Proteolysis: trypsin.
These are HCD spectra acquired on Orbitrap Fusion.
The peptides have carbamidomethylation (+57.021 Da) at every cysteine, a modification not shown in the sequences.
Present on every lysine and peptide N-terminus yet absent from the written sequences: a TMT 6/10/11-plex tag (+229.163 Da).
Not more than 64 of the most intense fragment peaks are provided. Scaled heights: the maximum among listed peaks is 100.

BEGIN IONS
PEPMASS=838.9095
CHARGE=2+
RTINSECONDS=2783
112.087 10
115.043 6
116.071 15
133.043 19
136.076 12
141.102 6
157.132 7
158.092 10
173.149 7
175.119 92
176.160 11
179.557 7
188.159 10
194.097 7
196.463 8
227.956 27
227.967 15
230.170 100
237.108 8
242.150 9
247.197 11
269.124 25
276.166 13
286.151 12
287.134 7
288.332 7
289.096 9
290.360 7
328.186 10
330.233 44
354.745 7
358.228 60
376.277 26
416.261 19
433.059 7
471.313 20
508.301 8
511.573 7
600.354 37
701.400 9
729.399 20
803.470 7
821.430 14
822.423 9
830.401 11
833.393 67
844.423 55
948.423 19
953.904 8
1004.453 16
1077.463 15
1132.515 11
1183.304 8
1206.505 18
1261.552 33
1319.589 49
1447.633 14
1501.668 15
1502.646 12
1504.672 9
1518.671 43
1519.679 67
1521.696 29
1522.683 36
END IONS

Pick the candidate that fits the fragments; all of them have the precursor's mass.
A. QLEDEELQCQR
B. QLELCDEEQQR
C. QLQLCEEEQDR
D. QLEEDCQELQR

Option D, QLEEDCQELQR. In terms of matched b and y ions, the counts are 9 for A, 7 for B, 5 for C and 15 for D.

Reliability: 99%
Peak identities: intact tag at 230.170, y1 at 175.119, y6 at 833.393, b1 at 358.228, b5 at 844.423, y10 at 1319.589, a1 at 330.233, b3 at 600.354, b8 at 1261.552, b4 at 729.399, b2 at 471.313, y3 at 416.261, imm. C(cam) at 133.043, y7 at 948.423, y9 at 1206.505, b6 at 1004.453, y8 at 1077.463, y2-NH3 at 286.151, b7 at 1132.515, parent-NH3^2+ at 830.401, imm. R-NH3 at 112.087, y1-NH3 at 158.092, CQ internal at 289.096, LQ internal at 242.150, a4 at 701.400